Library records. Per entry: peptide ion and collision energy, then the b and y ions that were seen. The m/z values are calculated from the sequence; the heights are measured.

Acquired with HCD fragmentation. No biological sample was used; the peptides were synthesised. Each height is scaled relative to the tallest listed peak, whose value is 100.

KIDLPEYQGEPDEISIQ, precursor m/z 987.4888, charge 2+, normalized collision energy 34
147.076 100 y1+
242.186 2 b2+
260.160 33 y2+
347.193 6 y3+
357.213 11 b3+
460.277 4 y4+
470.297 27 b4+
587.293 1 b10++
696.393 15 b6+
757.854 3 b13++
801.399 7 y7+
859.456 13 b7+
987.515 17 b8+
1044.536 6 b9+
1173.579 53 b10+
1385.658 4 b12+
1514.701 4 b13+
1627.785 1 b14+

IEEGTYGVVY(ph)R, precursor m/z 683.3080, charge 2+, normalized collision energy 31
175.119 13 y1+
243.134 53 b2+
372.177 7 b3+
418.149 17 y2+
517.217 36 y3+
530.246 2 b5+
616.285 17 y4+
673.307 100 y5+
836.370 56 y6+
937.418 20 y7+
994.439 50 y8+
1123.482 43 y9+
1252.525 12 y10+

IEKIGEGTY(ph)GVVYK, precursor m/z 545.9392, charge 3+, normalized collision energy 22
147.113 3 y1+
243.134 22 b2+
310.176 7 y2+
371.229 2 b3+
409.245 4 y3+
414.727 4 b8++
455.210 6 y7++
483.720 10 y8++
484.313 2 b4+
536.242 5 b9++
548.242 1 y9++
565.334 6 y5+
576.752 4 y10++
614.286 1 b11++
633.294 9 y11++
663.821 2 b12++
670.377 6 b6+
697.342 100 y12++
727.398 3 b7+
761.863 85 y13++
808.364 8 y6+
909.412 2 y7+
966.433 2 y8+

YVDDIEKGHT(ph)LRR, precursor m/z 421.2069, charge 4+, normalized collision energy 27
166.114 17 y2++
175.119 48 y1+
222.656 99 y3++
263.139 81 b2+
397.212 75 y9+++
410.203 19 y6++
435.554 100 y10+++
473.896 95 y11+++
493.193 16 b4+
506.919 70 y12+++
538.772 29 y8++
595.314 39 y9++
652.827 71 y10++
710.341 57 y11++

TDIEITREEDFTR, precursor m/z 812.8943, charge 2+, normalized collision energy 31
175.119 17 y1+
217.082 7 b2+
276.167 2 y2+
330.166 5 b3+
423.235 48 y3+
459.209 9 b4+
476.728 1 y7++
538.262 6 y4+
572.293 1 b5+
583.794 10 y9++
648.315 2 y10++
667.305 4 y5+
704.857 100 y11++
762.370 1 y12++
796.347 5 y6+
958.484 2 b8+
1087.527 4 b9+
1202.554 25 b10+
1349.622 2 b11+
1450.670 2 b12+

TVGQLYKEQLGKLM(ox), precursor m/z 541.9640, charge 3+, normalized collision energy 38
166.053 90 y1+
201.123 100 b2+
258.145 12 b3+
279.137 74 y2+
386.203 10 b4+
407.232 23 y3+
464.254 75 y4+
481.771 36 y8++
499.287 10 b5+
563.302 23 y9++
577.338 37 y5+
619.844 13 y10++
662.351 14 b6+
705.396 13 y6+
712.384 25 y12++
761.919 2 y13++
834.439 28 y7+
962.534 21 y8+
1125.597 13 y9+
1238.681 4 y10+